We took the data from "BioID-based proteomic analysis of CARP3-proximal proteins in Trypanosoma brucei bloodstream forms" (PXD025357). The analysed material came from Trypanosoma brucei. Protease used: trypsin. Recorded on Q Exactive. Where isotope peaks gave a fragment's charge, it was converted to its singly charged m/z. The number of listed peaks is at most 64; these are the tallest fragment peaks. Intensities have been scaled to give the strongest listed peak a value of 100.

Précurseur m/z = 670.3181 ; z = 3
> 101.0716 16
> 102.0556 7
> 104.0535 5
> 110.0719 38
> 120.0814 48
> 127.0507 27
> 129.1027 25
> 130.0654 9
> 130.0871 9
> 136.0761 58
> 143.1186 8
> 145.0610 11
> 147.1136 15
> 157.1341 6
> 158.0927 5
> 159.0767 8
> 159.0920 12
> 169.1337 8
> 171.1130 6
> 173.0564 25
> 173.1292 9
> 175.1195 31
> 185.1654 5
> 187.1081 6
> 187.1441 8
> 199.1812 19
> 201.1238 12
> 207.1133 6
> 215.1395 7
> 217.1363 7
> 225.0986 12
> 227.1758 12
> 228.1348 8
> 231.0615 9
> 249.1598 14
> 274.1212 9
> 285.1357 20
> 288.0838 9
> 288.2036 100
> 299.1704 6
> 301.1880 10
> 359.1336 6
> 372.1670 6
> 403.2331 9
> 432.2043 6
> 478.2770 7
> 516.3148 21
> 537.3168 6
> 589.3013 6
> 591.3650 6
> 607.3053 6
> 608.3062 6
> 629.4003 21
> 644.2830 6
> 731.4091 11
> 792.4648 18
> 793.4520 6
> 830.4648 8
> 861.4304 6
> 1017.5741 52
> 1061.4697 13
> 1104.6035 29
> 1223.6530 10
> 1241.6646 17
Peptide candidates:
1. GDDDAFFHSPQYIIDLR [0.99]
PTMs: none; Calculated mass: 2007.9327 Da; Matched intensity: 64%; Protein's organism: Trypanosoma brucei; Precursor neutral mass: 2007.932 Da; Order taken from the database: G1-D2, D4-F7, P10-Q11
Ions assigned:
> 101.0716 16 immonium Q
> 102.0556 7 ?
> 104.0535 5 ?
> 110.0719 38 immonium H
> 120.0814 48 immonium F
> 127.0507 27 ?
> 129.1027 25 ?
> 130.0654 9 ?
> 130.0871 9 ?
> 136.0761 58 immonium Y
> 143.1186 8 ?
> 145.0610 11 a2
> 147.1136 15 ?
> 157.1341 6 ?
> 158.0927 5 y1-NH3
> 159.0767 8 ?
> 159.0920 12 ?
> 169.1337 8 ?
> 171.1130 6 ?
> 173.0564 25 b2
> 173.1292 9 ?
> 175.1195 31 y1
> 185.1654 5 ?
> 187.1081 6 ?
> 187.1441 8 ?
> 199.1812 19 int(II-CO)
> 201.1238 12 ?
> 207.1133 6 ?
> 215.1395 7 ?
> 217.1363 7 ?
> 225.0986 12 int(HS)
> 227.1758 12 int(II)
> 228.1348 8 ?
> 231.0615 9 int(DD)
> 249.1598 14 ?
> 274.1212 9 ?
> 285.1357 20 int(FH)
> 288.0838 9 b3
> 288.2036 100 y2
> 299.1704 6 ?
> 301.1880 10 ?
> 359.1336 6 ?
> 372.1670 6 int(FHS)
> 403.2331 9 y3
> 432.2043 6 int(FFH)
> 478.2770 7 ?
> 516.3148 21 y4
> 537.3168 6 ?
> 589.3013 6 ?
> 591.3650 6 ?
> 607.3053 6 ?
> 608.3062 6 ?
> 629.4003 21 y5
> 644.2830 6 ?
> 731.4091 11 ?
> 792.4648 18 y6
> 793.4520 6 ?
> 830.4648 8 ?
> 861.4304 6 y14^2
> 1017.5741 52 y8
> 1061.4697 13 ?
> 1104.6035 29 y9
> 1223.6530 10 y10-H2O
> 1241.6646 17 y10